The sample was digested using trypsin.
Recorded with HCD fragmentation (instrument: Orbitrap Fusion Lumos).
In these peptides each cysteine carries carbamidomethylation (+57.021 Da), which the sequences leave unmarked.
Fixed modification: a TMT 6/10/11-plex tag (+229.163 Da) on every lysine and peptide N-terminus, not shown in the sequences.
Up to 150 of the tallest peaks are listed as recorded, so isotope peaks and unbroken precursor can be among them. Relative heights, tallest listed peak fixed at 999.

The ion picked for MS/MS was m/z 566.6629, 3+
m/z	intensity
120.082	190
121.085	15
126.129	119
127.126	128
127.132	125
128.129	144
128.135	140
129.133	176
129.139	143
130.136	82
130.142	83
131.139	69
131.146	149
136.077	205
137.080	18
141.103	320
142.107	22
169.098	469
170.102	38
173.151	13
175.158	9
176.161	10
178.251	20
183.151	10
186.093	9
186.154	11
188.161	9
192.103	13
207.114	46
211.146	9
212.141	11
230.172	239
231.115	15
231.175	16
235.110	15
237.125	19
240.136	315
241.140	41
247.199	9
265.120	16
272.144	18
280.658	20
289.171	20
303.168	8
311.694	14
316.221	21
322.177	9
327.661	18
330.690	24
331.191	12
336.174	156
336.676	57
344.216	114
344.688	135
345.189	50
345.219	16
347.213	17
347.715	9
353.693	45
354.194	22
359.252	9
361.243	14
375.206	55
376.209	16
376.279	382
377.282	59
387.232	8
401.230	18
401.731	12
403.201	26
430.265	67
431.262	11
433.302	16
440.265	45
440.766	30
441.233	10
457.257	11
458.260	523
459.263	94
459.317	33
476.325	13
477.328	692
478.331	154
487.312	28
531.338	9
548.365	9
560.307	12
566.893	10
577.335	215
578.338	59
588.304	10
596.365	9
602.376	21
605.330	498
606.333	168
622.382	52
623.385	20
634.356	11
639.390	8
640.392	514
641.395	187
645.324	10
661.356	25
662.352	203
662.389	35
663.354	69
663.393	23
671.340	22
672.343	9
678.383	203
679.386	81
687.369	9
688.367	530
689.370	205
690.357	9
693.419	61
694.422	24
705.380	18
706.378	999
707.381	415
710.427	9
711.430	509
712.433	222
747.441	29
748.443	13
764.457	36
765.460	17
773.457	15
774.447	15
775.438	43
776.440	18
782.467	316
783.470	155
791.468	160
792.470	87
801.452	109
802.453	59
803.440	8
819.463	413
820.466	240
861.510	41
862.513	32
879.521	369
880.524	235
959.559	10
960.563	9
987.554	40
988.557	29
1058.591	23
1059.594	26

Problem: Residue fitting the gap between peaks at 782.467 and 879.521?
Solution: Difference 97.054, in line with proline (P) (residue mass 97.053).

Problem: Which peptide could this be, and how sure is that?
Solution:
- NNFTIPAAYTK - near certain

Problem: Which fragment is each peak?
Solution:
- y1, 376.279
- y2, 477.328
- y3, 640.392
- y4, 711.430
- y5, 782.467
- y6, 879.521
- y6(2+), 440.265
- b1, 344.216
- b2, 458.260
- b3, 605.330
- b4, 706.378
- b5, 819.463
- b7, 987.554
- b8, 1058.591
- y1-NH3, 359.252
- y2-H2O, 459.317
- y3-H2O, 622.382
- y3-H2O(2+), 311.694
- y4-H2O, 693.419
- y4-H2O(2+), 347.213
- y5-H2O, 764.457
- y6-H2O, 861.510
- y6-H2O(2+), 431.262
- b2-NH3, 441.233
- b3-NH3, 588.304
- b4-H2O, 688.367
- b5-H2O, 801.452
- a1, 316.221
- a2, 430.265
- a3, 577.335
- a4, 678.383
- a5, 791.468
- a7, 959.559
- int(PA-CO), 141.103
- int(PA), 169.098
- int(IP-CO), 183.151
- int(AY-CO), 207.114
- int(IP), 211.146
- int(AY), 235.110
- int(YT-CO), 237.125
- int(PAA), 240.136
- int(YT), 265.120
- int(PAAY), 403.201
- int(FTIP), 459.263
- F immonium, 120.082
- Y immonium, 136.077
- tag ion, 230.172
- tag reporter, 126.129
- tag reporter, 127.126
- tag reporter, 127.132
- tag reporter, 128.129
- tag reporter, 128.135
- tag reporter, 129.133
- tag reporter, 129.139
- tag reporter, 130.136
- tag reporter, 130.142
- tag reporter, 131.139
- tag reporter, 131.146
- F immonium M+1, 121.085
- Y immonium M+1, 137.080
- int(PA-CO) M+1, 142.107
- int(PA) M+1, 170.102
- tag ion M+1, 231.175
- int(PAA) M+1, 241.140
- b1 M+1, 345.219
- y4-H2O(2+) M+1, 347.715
- y1 M+1, 377.282
- y6(2+) M+1, 440.766
- y2 M+1, 478.331
- a3 M+1, 578.338
- b3 M+1, 606.333
- y3-H2O M+1, 623.385
- y3 M+1, 641.395
- a4 M+1, 679.386
- b4-H2O M+1, 689.370
- y4-H2O M+1, 694.422
- b4 M+1, 707.381
- y4 M+1, 712.433
- y5-H2O M+1, 765.460
- y5 M+1, 783.470
- a5 M+1, 792.470
- b5-H2O M+1, 802.453
- b5 M+1, 820.466
- y6-H2O M+1, 862.513
- y6 M+1, 880.524
- a7 M+1, 960.563
- b7 M+1, 988.557
- b8 M+1, 1059.594

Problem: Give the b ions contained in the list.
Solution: b1, b2, b3, b4, b5, b7 and b8.

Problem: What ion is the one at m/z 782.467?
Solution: m/z 782.467, ion y5, the last 5 residues (AAYTK), charge 1+.